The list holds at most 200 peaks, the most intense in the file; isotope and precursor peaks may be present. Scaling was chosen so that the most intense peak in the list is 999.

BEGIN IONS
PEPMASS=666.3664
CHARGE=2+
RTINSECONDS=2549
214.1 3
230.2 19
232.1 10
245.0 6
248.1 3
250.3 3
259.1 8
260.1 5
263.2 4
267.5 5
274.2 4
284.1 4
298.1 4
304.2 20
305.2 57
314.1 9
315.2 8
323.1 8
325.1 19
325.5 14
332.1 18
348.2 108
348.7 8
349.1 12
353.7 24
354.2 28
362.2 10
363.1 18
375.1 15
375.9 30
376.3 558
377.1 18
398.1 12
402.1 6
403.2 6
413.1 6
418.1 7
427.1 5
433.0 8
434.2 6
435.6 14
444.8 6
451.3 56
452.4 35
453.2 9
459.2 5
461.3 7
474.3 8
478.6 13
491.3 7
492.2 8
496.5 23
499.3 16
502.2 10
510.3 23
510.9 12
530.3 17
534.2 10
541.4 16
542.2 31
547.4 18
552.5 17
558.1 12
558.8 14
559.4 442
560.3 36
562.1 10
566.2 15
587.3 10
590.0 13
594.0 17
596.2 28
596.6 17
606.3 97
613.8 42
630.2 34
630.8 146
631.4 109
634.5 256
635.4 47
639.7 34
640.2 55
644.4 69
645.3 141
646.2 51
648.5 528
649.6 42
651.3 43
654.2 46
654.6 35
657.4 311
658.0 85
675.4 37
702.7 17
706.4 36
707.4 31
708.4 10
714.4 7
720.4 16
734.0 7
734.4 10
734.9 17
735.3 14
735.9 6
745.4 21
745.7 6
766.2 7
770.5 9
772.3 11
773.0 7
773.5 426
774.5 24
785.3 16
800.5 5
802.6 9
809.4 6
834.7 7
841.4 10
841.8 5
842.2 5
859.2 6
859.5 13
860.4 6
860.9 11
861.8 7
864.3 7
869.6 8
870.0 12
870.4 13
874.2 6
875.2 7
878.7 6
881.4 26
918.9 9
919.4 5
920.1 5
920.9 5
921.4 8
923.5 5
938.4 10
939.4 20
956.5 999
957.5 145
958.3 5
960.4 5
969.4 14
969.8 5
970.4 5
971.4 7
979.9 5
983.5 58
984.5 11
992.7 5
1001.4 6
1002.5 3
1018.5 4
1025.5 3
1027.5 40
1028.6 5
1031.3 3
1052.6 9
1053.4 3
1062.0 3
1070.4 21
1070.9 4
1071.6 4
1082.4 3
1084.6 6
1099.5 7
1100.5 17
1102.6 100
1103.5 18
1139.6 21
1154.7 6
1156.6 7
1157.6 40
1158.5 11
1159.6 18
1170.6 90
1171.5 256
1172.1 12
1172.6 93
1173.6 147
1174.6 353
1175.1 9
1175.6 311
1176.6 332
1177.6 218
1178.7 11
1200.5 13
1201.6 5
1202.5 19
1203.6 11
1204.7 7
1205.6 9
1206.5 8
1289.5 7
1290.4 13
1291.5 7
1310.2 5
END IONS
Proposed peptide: (tmtpro)-APGNEPLSSR
How sure: very high
Mods: a TMTpro tag on the N-terminus; Elemental formula: C50[13C]7H95N15[15N]2O19; Calculated monoisotopic mass: 1330.7166 Da; Precursor error: +1.3 ppm; Matched intensity: 38%; Bonds covered: 5 of 9; Taxon: Streptomyces formicae; Residues whose order the peaks leave open: P2-N4, P6-L7
Interpreted peaks: 348.2 = a1; 376.3 = b1; 377.1 = b1 isotope; 542.2 = y5-NH3; 559.4 = y5; 560.3 = y5 isotope; 644.4 = b4; 657.4 = parent-H2O 2+; 745.4 = a5; 773.5 = b5; 774.5 = b5 isotope; 939.4 = y9-NH3; 956.5 = y9; 957.5 = y9 isotope; 983.5 = b7; 984.5 = b7 isotope; 1139.6 = b9-H2O; 1157.6 = b9; 1158.5 = b9 isotope

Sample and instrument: Sample species: Streptomyces formicae. Conditions of this sample: material: whole-cell biomass; medium: SFM agar; time: 5 days growth. Digestion of the proteins employed trypsin. Instrument: Orbitrap Eclipse; fragmentation: CID. Fragment m/z values are accurate only to about 0.5.